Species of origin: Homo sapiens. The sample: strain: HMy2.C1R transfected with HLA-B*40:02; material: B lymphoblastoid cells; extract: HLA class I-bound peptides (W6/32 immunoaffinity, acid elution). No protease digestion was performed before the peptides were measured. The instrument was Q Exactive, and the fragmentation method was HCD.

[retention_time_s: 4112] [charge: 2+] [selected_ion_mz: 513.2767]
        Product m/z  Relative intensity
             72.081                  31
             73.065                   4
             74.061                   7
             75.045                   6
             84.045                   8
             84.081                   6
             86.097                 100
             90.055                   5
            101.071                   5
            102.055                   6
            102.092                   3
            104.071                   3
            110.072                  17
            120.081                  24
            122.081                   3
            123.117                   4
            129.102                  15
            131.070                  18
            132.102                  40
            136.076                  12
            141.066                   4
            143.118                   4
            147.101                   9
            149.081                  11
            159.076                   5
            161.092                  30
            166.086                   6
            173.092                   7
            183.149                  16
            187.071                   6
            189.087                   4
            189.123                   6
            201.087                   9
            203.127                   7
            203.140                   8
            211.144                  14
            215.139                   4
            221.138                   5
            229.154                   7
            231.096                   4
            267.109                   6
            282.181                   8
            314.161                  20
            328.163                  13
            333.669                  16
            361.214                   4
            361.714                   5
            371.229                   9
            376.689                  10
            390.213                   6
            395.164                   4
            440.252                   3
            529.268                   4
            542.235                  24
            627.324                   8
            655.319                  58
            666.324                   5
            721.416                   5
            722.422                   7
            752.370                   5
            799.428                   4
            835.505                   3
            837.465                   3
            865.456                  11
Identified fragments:
imm. L/I	86.097
b5	655.319
y2	161.092
imm. F	120.081
b4	542.235
imm. H	110.072
int(IP-CO)	183.149
int(IP)	211.144
b5^2+	328.163
b7	865.456
b6^2+	376.689
y4	371.229
imm. E-H2O	84.045
int(PIA)	282.181
a5	627.324
b2	267.109
imm. E	102.055
y1	90.055
imm. Q	101.071
b6	752.370
b3	395.164
a7	837.465
Match: HEQFIPIAA
Estimated confidence: 0.99
Also possible: none
Mods: none
Chemical formula: C48H72N12O13
Share of listed intensity explained: 53%
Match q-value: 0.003
Taxon: Homo sapiens
Observed mass: 1024.539 Da
Order not shown by the fragments: H1-E2